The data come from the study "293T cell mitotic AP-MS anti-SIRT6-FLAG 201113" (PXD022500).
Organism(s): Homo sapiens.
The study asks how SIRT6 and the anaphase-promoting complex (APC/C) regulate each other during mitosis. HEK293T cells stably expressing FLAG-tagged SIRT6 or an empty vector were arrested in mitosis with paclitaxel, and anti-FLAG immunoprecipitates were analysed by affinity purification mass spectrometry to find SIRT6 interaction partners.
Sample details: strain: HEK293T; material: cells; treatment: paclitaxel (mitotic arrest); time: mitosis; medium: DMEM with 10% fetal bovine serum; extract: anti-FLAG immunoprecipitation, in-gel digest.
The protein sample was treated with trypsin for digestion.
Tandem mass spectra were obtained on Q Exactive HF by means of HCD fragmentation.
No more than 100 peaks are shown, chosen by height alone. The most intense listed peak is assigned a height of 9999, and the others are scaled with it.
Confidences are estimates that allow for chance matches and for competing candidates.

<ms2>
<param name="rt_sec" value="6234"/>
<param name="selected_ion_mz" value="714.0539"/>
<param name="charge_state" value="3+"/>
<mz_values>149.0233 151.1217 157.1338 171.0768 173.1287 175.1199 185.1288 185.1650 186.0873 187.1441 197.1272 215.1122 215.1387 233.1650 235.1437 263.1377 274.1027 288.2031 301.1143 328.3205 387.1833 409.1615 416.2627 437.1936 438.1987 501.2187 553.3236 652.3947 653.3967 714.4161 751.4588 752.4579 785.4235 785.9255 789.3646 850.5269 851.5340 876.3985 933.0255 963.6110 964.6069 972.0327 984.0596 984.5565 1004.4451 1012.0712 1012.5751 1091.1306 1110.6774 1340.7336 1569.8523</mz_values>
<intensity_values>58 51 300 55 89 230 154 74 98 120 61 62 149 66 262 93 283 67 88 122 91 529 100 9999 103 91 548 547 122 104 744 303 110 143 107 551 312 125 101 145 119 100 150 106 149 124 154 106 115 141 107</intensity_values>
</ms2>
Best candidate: LASGEITQDDFLVVVHQIR (99%)
Elemental formula: C95H154N26O30
Calculated mass: 2139.1324 Da
Matched intensity: 27%
Bond coverage: 12 of 18
Taxon: Homo sapiens
Residues whose order the peaks leave open: L1-A2, S3-I6, T7-Q8
Marked peaks: 157.1338 = a2; 175.1199 = y1; 185.1288 = b2; 274.1027 = int(SGE); 288.2031 = y2; 416.2627 = y3; 553.3236 = y4; 652.3947 = y5; 653.3967 = y5 M+1; 751.4588 = y6; 752.4579 = y6 M+1; 785.4235 = y13^2; 785.9255 = y13^2 M+1; 850.5269 = y7; 851.5340 = y7 M+1; 963.6110 = y8; 964.6069 = y8 M+1; 1110.6774 = y9; 1340.7336 = y11; 1569.8523 = y13